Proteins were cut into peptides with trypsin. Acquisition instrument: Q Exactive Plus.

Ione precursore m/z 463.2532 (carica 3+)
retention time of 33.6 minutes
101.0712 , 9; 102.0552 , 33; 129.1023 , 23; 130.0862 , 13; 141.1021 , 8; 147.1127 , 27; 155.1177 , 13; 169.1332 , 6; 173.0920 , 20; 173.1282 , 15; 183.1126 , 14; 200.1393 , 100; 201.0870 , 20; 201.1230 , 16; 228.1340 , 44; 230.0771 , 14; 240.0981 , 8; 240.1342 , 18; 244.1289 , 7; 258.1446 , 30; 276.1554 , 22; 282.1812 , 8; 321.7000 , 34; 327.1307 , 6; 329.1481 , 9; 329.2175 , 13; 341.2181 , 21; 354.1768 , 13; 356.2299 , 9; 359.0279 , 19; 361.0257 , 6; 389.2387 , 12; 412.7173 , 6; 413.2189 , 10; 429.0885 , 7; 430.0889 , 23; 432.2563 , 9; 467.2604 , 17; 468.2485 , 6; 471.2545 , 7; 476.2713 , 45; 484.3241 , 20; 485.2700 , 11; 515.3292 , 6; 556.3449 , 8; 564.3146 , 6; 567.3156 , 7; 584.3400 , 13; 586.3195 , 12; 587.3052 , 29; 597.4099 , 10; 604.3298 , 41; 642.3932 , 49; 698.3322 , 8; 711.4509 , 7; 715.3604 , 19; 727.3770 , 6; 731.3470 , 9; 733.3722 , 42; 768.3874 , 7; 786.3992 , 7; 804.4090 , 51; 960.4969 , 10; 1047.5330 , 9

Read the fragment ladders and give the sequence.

From precursor m/z 463.2532 and charge 3+, the neutral mass comes to 1386.738 Da.

y ions read from the C-terminal end; the starting point is water plus a proton (19.018):
y1 147.1127: +128.0949 = K
y2 276.1554: +129.0427 = E
y3 389.2387: +113.0833 = L/I
y4 476.2713: +87.0326 = S
y5 604.3298: +128.0585 = Q
y6 733.3722: +129.0424 = E
y7 804.4090: +71.0368 = A
y(n) 960.4969: +156.0879 = a gap that may be R, or G + V (this step gives no order)
y(n) 1047.5330: +87.0361 = S
Between the last y ion and the whole peptide (MH+): 340.21 = an unresolved gap

The b series goes from the N-terminus, and its starting value is a proton (1.007):
b2 228.1340: +227.1267 = a gap that may be A + R, or L/I + N, or Q + V (this step gives no order)
b3 341.2181: +113.0841 = L/I
b5 485.2700: +144.0519 = a gap that may be G + S (this step gives no order)
b6 584.3400: +99.0700 = V

From b 485.2700, y 960.4969 and the neutral mass: 57.01 = G

These steps get as far as {227.1267}LSGVAEQSLEK, leaving the gaps open. Read L as L or I.

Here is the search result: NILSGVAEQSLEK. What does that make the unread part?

227.1267 Da is NI, whose residues add up to 227.127.
Total: 1386.735 Da calculated, 1386.738 Da from the precursor.

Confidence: confident, 99%
Fragment ions: imm Q 101.0712, imm E 102.0552, y1-H2O 129.1023, y1-NH3 130.0862, y1 147.1127, internal AE-CO 173.0920, internal LS-CO 173.1282, internal LS-H2O 183.1126, a2 200.1393, internal AE 201.0870, internal LS 201.1230, b2 228.1340, internal SGV 244.1289, y2-H2O 258.1446, y2 276.1554, internal AEQ 329.1481, b3 341.2181, y3 389.2387, b5-H2O 467.2604, b5-NH3 468.2485, y4 476.2713, b5 485.2700, a6 556.3449, b6-NH3 567.3156, b6 584.3400, y5-H2O 586.3195, y5-NH3 587.3052, y5 604.3298, y6-H2O 715.3604, y6 733.3722, y7-H2O 786.3992, y7 804.4090, y9 960.4969, y10 1047.5330